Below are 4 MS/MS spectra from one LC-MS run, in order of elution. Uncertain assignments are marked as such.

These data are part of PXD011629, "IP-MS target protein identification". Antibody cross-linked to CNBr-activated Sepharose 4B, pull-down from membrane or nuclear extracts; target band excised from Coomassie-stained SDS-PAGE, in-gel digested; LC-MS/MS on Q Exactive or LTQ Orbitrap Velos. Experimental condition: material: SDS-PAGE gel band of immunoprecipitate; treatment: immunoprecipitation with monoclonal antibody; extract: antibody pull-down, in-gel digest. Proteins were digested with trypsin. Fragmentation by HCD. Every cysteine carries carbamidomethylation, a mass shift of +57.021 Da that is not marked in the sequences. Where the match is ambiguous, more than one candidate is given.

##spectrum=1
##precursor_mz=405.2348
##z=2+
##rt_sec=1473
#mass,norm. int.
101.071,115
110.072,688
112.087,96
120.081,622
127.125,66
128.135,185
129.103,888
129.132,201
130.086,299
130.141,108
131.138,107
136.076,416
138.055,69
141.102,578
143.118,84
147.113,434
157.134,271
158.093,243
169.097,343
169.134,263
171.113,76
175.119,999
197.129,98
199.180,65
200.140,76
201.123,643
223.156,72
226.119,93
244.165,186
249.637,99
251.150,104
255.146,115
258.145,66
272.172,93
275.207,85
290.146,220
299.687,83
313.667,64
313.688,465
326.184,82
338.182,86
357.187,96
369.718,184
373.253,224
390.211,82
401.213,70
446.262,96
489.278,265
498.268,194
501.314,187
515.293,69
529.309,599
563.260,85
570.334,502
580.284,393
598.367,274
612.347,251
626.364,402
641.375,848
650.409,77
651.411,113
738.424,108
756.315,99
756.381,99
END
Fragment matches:
| m/z | ion |
|---|---|
| 175.119 | y1 |
| 272.172 | y2 |
| 570.334 | y5 |
| 641.375 | y6 |
| 738.424 | y7 |
| 369.718 | y7^2+ |
| 169.097 | b2 |
| 158.093 | y1-NH3 |
| 255.146 | y2-NH3 |
| 141.102 | a2 |
| 226.119 | int(PAG) |
| 101.071 | Q immonium |
| 112.087 | R-NH3 immonium |
Proposed peptide: APAGQLPR 0.80 / anything else 0.20

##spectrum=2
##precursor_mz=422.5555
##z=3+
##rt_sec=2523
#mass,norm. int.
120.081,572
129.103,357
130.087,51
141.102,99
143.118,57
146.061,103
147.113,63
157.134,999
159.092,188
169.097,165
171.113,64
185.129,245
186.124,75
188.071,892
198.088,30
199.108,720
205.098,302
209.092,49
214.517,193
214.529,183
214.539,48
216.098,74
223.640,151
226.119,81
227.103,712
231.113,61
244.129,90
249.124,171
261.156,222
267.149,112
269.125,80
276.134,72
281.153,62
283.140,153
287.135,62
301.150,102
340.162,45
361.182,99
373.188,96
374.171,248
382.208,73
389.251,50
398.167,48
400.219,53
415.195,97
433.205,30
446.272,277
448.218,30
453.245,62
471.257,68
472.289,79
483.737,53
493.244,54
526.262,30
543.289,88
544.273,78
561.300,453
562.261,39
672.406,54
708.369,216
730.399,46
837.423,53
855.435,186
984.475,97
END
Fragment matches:
| m/z | ion |
|---|---|
| 855.435 | y7 |
| 984.475 | y8 |
| 361.182 | y9^3+ |
| 185.129 | b2 |
| 562.261 | y5-NH3 |
| 837.423 | y7-H2O |
| 483.737 | y8-H2O^2+ |
| 157.134 | a2 |
Proposed peptide: IAPELYPYGSR 0.65 / anything else 0.35

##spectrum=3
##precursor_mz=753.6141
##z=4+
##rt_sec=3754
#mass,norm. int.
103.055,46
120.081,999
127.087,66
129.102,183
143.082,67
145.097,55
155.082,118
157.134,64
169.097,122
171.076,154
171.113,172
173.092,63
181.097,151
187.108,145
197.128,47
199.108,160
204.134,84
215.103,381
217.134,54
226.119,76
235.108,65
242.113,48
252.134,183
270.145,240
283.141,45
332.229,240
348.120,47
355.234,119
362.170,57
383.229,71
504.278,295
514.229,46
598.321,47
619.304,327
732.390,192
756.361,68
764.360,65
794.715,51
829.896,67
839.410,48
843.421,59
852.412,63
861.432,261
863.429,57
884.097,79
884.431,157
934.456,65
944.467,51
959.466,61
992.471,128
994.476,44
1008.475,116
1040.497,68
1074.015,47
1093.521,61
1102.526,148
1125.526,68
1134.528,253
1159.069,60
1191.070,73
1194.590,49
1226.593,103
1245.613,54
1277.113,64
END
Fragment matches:
| m/z | ion |
|---|---|
| 204.134 | y2 |
| 332.229 | y3 |
| 504.278 | y5 |
| 619.304 | y6 |
| 732.390 | y7 |
| 861.432 | y8 |
| 1008.475 | y9 |
| 1040.497 | y19^2+ |
| 1134.528 | y21^2+ |
| 1191.070 | y22^2+ |
| 1226.593 | y23^2+ |
| 1277.113 | y24^2+ |
| 884.097 | y25^3+ |
| 215.103 | b2 |
| 362.170 | b3 |
| 129.102 | y1-H2O |
| 843.421 | y8-H2O |
| 944.467 | y9-CH4SO |
| 1102.526 | y21-CH4SO^2+ |
| 1125.526 | y21-H2O^2+ |
| 1159.069 | y22-CH4SO^2+ |
| 1194.590 | y23-CH4SO^2+ |
| 187.108 | a2 |
| 145.097 | int(TA-CO) |
| 155.082 | int(TA-H2O) |
| 171.113 | int(IG) |
| 173.092 | int(TA) |
| 181.097 | int(PT-H2O) |
| 199.108 | int(PT) |
| 252.134 | int(PTA-H2O) |
| 270.145 | int(PTA) |
| 383.229 | int(PTAI) |
| 120.081 | F immonium |
| 884.431 | y25^3+ M+1 |
Proposed peptide: VDFPTAIGMVVERDDGSTLM(ox)EIDGDKGK 0.55 / VDFPTAIGM(ox)VVERDDGSTLMEIDGDKGK 0.40

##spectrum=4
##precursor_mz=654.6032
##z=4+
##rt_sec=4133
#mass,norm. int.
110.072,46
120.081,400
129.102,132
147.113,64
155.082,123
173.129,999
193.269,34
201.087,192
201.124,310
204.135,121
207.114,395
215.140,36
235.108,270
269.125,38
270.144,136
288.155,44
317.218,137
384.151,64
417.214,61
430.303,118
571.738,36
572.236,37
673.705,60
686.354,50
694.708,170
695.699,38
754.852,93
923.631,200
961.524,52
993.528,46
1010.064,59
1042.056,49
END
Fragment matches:
| m/z | ion |
|---|---|
| 147.113 | y1 |
| 204.135 | y2 |
| 317.218 | y3 |
| 430.303 | y4 |
| 923.631 | y9 |
| 694.708 | y19^3+ |
| 201.124 | b2 |
| 288.155 | b3 |
| 129.102 | y1-H2O |
| 270.144 | b3-H2O |
| 417.214 | b4-H2O |
| 173.129 | a2 |
| 155.082 | int(PG) |
| 207.114 | int(SF-CO) |
| 235.108 | int(SF) |
| 269.125 | int(PGN) |
| 384.151 | int(PGND) |
| 110.072 | H immonium |
| 120.081 | F immonium |
Proposed peptide: SLSFVPGNDFEM(ox)SKHPGLLLILGK 0.90